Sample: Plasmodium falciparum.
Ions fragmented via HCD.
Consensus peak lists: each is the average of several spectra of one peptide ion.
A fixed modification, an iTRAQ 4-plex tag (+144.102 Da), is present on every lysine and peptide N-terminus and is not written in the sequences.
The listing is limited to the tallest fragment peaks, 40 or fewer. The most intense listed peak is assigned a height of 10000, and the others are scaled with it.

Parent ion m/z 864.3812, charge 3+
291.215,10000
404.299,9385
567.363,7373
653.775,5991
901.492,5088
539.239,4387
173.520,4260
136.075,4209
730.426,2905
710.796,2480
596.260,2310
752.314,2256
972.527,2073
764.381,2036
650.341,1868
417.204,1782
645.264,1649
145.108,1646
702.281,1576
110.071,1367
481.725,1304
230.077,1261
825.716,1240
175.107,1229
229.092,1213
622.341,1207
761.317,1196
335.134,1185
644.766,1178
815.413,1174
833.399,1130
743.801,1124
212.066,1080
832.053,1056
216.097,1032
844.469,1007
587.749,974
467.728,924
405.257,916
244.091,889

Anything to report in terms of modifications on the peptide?
Yes; phosphorylation on S6.

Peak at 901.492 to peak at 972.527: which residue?
A residue mass of 71.037, that of alanine (A), matches the observed gap of 71.035.

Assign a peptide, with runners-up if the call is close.
REGYNS(+79.97)EDNDNTAGNYYLK
Confidence: very high

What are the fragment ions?
136.075 -> imm(Y), 145.108 -> intact tag, 216.097 -> NT internal, 230.077 -> DN internal, 291.215 -> y1, 335.134 -> GYN internal, 404.299 -> y2, 417.204 -> b6-H3PO4 2+, 481.725 -> b7-H3PO4 2+, 539.239 -> b8-H3PO4 2+, 567.363 -> y3, 596.260 -> b9-H3PO4 2+, 622.341 -> a4, 650.341 -> b4, 653.775 -> b10-H3PO4 2+, 710.796 -> b11-H3PO4 2+, 730.426 -> y4, 761.317 -> b12-H3PO4 2+, 764.381 -> b5, 833.399 -> b6-H3PO4, 844.469 -> y5, 901.492 -> y6, 972.527 -> y7

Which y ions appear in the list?
y1, y2, y3, y4, y5, y6 and y7.